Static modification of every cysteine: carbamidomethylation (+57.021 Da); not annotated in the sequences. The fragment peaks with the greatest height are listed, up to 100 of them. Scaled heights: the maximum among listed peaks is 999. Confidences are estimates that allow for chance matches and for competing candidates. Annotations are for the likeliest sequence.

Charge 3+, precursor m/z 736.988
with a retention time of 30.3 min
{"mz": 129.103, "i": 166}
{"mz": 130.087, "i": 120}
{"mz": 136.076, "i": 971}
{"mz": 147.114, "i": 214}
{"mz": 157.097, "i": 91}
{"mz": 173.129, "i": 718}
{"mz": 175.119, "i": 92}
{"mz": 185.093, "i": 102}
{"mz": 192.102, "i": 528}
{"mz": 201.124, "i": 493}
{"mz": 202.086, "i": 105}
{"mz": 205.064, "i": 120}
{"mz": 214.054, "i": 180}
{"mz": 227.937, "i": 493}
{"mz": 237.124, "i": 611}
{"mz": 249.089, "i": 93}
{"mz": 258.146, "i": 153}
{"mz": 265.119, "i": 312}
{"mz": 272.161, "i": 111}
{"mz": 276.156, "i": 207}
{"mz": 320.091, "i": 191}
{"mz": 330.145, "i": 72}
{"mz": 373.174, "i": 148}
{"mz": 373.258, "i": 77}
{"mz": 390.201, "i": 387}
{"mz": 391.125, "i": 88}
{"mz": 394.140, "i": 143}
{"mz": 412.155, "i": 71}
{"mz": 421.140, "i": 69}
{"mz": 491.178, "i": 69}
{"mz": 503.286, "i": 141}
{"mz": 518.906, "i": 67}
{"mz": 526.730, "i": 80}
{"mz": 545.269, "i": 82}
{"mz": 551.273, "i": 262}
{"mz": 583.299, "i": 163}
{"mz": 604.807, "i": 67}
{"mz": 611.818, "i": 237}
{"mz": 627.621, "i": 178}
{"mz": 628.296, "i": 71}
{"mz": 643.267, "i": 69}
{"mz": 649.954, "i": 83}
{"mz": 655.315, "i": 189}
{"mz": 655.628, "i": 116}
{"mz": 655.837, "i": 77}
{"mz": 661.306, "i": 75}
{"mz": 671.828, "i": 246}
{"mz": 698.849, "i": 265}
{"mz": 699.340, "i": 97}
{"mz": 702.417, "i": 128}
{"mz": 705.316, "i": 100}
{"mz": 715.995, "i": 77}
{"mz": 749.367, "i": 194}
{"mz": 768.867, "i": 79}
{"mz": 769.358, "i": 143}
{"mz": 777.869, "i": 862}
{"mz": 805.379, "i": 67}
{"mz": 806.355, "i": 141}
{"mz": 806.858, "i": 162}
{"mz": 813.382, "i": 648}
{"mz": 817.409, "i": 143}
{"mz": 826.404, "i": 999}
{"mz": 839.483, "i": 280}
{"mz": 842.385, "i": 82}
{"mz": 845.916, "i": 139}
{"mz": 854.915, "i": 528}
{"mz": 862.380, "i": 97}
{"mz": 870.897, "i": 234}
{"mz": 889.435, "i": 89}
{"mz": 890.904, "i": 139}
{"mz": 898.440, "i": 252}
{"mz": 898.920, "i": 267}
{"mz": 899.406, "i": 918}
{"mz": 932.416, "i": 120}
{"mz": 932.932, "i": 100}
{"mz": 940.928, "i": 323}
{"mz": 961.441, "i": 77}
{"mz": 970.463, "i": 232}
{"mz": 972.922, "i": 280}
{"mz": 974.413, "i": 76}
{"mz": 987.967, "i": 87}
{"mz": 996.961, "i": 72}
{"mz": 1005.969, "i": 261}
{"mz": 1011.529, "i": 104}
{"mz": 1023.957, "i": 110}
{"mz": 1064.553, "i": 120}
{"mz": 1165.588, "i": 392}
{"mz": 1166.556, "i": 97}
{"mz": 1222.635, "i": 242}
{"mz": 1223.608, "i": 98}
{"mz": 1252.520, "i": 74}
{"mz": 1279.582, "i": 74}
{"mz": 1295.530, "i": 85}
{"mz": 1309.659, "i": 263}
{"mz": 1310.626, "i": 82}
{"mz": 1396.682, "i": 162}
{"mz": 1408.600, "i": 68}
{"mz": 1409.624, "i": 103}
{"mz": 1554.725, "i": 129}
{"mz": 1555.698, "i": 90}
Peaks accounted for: 147.114: y(1)+ +K, 276.156: y(2)+ +E, 390.201: y(3)+ +N, 503.286: y(4)+ +L, 1064.553: y(8)+, 671.828: y(10)++ +YD, 1554.725: y(12)+ +PD, 777.869: y(12)++, 813.382: y(13)++ +A, 870.897: y(14)++ +D, 899.406: y(15)++ +G, 972.922: y(16)++ +M(ox), 265.119: b(2)+ +YT, 412.155: b(3)+ +M(ox), 129.103: y(1)-H2O+, 130.087: y(1)-NH3+, 258.146: y(2)-H2O+, 373.174: y(3)-NH3+, 768.867: y(12)-H2O++, 769.358: y(12)-NH3++, 862.380: y(14)-NH3++, 890.904: y(15)-NH3++, 940.928: y(16)-CH4SO++, 394.140: b(3)-H2O+, 237.124: a(2)+, 320.091: internal M(ox)GD, 421.140: internal TM(ox)GD, 491.178: internal PDYD, 136.076: imm(Y)
Proposed peptide: YTM(ox)GDAPDYDRSQW(kyn)LNEK (strong)
Chemical formula: C94H137N25O35S
Theoretical neutral mass: 2207.9430 Da
Observed mass: 2207.942 Da
Residues the ladder does not order: Y1-T2, P7-D8, Y9-D10, R11-W14

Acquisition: The study's record names Mus musculus and Heterocephalus glaber. Sample details: extract: in-gel tryptic digest. The digest was prepared with trypsin. Instrument: Orbitrap Exploris 480 (fragmentation by HCD).